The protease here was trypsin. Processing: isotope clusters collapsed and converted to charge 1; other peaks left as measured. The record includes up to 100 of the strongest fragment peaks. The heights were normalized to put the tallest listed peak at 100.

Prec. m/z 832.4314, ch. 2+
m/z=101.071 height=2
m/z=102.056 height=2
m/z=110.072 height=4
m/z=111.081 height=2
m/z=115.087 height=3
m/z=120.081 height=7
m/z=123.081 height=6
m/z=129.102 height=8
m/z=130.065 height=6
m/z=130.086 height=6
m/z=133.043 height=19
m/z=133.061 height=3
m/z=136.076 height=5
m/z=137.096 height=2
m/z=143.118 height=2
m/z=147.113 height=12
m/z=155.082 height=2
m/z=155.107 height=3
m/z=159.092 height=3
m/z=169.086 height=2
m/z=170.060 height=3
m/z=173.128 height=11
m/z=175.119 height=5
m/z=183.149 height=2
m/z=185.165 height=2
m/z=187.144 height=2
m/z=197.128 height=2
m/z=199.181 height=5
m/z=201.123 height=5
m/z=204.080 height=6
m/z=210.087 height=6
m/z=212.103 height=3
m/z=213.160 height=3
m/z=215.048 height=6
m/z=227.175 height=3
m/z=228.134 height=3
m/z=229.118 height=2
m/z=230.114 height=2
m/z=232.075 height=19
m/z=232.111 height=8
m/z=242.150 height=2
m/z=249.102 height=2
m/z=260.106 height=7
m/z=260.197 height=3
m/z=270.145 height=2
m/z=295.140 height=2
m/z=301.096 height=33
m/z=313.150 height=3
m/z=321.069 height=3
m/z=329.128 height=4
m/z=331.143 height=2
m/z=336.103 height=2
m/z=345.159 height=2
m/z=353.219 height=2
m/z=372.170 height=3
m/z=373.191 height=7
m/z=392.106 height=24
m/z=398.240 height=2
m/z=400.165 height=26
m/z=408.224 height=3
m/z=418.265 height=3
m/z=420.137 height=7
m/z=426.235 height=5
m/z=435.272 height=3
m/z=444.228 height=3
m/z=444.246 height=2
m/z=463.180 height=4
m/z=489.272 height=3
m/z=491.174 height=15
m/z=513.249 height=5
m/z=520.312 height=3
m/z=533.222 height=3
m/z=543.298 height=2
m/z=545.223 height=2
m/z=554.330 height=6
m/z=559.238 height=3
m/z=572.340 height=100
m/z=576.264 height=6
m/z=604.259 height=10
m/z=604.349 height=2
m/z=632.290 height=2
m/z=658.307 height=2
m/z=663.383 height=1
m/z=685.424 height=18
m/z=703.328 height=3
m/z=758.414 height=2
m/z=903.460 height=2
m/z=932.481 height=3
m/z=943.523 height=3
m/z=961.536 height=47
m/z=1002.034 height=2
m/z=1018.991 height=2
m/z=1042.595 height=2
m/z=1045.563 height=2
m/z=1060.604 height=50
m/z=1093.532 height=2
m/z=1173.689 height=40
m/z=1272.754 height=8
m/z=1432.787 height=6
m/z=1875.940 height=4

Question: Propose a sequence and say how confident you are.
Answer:
* AC[Carbamidomethyl]C[Carbamidomethyl]VLVEFLPGGTLK (confidence 99%)

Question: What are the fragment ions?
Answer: 147.113 is y1; 260.197 is y2; 418.265 is y4; 572.340 is y6; 685.424 is y7; 961.536 is y9; 1060.604 is y10; 1173.689 is y11; 1272.754 is y12; 1432.787 is y13; 232.075 is b2; 392.106 is b3; 491.174 is b4; 604.259 is b5; 703.328 is b6; 129.102 is y1-H2O; 130.086 is y1-NH3; 554.330 is y6-H2O; 943.523 is y9-H2O; 1042.595 is y10-H2O; 204.080 is a2; 463.180 is a4; 576.264 is a5; 155.082 is internal PG; 185.165 is internal VL-CO; 201.123 is internal VE-CO; 212.103 is internal PGG; 213.160 is internal VL; 229.118 is internal VE; 232.111 is internal C[Carbamidomethyl]V-CO; 260.106 is internal C[Carbamidomethyl]V; 313.150 is internal PGGT; 321.069 is internal C[Carbamidomethyl]C[Carbamidomethyl]; 373.191 is internal C[Carbamidomethyl]VL; 420.137 is internal C[Carbamidomethyl]C[Carbamidomethyl]V; 426.235 is internal PGGTL; 489.272 is internal LVEF; 533.222 is internal C[Carbamidomethyl]C[Carbamidomethyl]VL; 102.056 is Imm-E; 120.081 is Imm-F; 133.043 is Imm-C(cam)

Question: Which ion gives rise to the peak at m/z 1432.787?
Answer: At m/z 1432.787 the ion is y13, which denotes the last 13 residues (CVLVEFLPGGTLK), charge 1+.

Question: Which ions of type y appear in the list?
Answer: y1, y2, y4, y6, y7, y9, y10, y11, y12 and y13.

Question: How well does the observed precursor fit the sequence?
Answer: The m/z should be 832.4309 in theory, so the error is +0.5 ppm.

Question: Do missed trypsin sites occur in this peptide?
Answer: There are none.